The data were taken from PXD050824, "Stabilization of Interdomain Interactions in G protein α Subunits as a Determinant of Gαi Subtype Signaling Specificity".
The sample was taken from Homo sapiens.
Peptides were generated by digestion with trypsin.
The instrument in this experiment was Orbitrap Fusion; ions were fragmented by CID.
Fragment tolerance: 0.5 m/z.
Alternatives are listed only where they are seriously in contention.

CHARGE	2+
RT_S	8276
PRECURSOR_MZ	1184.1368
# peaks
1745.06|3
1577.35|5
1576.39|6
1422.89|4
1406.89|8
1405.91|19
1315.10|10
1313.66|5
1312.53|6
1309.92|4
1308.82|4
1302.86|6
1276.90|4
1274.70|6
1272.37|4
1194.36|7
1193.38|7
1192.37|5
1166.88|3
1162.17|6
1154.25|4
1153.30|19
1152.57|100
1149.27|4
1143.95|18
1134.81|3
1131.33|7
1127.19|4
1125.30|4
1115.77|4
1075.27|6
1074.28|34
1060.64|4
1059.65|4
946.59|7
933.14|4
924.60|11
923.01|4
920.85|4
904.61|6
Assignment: (+229.16)-TMQNLEIELQSQLSM(+15.99)K(+229.16)
Est. probability: 0.45
Could also be: (+229.16)-TM(+15.99)QNLEIELQSQLSMK(+229.16) (0.15)
Localization is not certain.
Assigned peaks, assuming the first:
- b6, 946.59
- b7, 1059.65
- y9, 1308.82